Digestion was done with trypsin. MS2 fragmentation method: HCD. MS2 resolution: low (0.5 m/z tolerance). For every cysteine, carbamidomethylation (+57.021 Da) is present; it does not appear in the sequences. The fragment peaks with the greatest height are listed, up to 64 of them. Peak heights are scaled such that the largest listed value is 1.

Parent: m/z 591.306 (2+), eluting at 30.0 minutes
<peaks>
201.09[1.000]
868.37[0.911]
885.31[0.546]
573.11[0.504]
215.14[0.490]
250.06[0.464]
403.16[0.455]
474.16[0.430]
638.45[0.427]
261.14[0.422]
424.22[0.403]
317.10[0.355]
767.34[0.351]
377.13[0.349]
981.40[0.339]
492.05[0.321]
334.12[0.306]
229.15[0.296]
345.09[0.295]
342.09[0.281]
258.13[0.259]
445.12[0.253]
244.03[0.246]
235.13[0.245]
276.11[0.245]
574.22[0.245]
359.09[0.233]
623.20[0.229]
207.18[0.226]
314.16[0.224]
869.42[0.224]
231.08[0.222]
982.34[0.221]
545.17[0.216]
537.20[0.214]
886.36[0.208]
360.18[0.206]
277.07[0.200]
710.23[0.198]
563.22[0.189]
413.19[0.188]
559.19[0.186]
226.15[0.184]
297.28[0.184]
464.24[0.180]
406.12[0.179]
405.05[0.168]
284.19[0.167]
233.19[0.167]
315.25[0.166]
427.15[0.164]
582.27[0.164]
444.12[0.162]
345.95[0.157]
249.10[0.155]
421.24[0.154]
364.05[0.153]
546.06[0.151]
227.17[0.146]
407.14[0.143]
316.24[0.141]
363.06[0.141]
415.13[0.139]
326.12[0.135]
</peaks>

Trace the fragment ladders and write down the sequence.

For precursor m/z 591.306 and charge 2+: neutral mass 1180.597 Da.

The y ladder begins at 19.018 (water plus a proton) and is read from the C-terminus:
y2 261.14: +242.12 = a gap that could be E + L/I, or K/Q + N
y3 424.22: +163.08 = Y
y4 537.20: +112.98 = L/I
y5 638.45: +101.25 = T
y6 767.34: +128.89 = E
y7 868.37: +101.03 = T
y8 981.40: +113.03 = L/I
From the last y ion to the intact peptide (MH+): 200.20 = a gap that could be A + E, or L/I + S, or T + V

b ions: N-terminus first, starting mass one proton (1.007):
b2 201.09: +200.08 = a gap that could be A + E, or L/I + S, or T + V
b3 314.16: +113.07 = L/I
b4 415.13: +100.97 = T

Putting the steps together: <200.08>LTETLY<242.12>. This is not a full sequence. Mass does not tell L from I, so L stands for either.

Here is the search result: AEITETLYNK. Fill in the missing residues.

AE weighs 200.080, for the gap of 200.08.
NK weighs 242.138, for the gap of 242.12.
Calculated mass 1180.598 Da; observed 1180.597 Da.

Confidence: 99%
Peak assignments: 261.14 -> y(2) | 424.22 -> y(3) | 537.20 -> y(4) | 638.45 -> y(5) | 767.34 -> y(6) | 868.37 -> y(7) | 981.40 -> y(8) | 201.09 -> b(2) | 314.16 -> b(3) | 415.13 -> b(4) | 582.27 -> prec-H2O^2 | 869.42 -> y(7) isotope | 982.34 -> y(8) isotope